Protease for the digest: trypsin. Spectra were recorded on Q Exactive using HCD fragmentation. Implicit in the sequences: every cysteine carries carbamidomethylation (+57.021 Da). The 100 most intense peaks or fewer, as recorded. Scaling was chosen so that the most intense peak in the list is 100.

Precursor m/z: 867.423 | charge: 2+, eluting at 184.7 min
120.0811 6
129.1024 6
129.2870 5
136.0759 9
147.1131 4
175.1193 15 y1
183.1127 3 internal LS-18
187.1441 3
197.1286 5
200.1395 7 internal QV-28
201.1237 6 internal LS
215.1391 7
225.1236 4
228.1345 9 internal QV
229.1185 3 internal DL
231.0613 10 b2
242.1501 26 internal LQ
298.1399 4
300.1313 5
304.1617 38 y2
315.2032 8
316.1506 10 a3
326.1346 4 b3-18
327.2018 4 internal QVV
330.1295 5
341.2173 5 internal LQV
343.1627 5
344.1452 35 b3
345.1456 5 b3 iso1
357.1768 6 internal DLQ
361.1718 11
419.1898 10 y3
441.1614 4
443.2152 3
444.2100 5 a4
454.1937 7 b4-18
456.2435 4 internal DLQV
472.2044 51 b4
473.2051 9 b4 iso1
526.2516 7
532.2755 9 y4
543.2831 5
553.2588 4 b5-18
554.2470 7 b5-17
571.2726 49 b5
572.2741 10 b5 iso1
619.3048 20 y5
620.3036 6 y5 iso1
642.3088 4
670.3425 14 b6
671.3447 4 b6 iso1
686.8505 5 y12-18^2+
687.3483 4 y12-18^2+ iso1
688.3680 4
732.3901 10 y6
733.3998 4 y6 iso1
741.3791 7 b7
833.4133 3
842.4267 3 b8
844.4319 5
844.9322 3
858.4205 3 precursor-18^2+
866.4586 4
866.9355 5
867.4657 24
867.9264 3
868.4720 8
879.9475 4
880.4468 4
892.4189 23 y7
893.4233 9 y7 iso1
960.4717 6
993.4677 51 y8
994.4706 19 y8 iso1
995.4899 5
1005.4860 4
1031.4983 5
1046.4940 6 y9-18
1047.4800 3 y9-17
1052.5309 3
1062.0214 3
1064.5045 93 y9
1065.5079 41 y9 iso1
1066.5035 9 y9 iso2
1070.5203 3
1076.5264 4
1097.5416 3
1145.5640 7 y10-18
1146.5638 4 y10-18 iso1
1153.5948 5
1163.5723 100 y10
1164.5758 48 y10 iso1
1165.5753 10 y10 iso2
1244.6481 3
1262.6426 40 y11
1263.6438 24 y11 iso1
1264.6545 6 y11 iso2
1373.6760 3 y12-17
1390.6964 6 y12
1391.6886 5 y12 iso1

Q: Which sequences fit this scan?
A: DDLQVVATCLSLDER - high, 99%

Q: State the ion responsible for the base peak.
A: The signal at m/z 1163.5723 is annotated y10: the last 10 residues (VATCLSLDER), charge 1+.

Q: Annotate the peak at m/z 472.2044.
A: Peak at m/z 472.2044, assigned b4: the first 4 residues (DDLQ), charge 1+.

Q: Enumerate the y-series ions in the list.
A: y1, y2, y3, y4, y5, y6, y7, y8, y9, y10, y11 and y12.

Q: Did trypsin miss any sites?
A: No missed sites.